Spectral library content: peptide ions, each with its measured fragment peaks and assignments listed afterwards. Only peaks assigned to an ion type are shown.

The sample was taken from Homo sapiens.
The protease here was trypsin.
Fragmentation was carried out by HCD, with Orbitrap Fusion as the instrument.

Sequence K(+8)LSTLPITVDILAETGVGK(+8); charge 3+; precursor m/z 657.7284
669.370   100 <y7>
782.448   73 <y8>
1076.647   58 <b10>
551.362   50 <b5>
598.329   50 <y6>
761.502   42 <b7>
1010.571   39 <y10>
844.537   30 <b8-H2O>
1189.729   28 <b11>
212.148   26 <y2>
862.552   26 <b8>
469.286   22 <y5>
Confidence in the match: near certain, 99%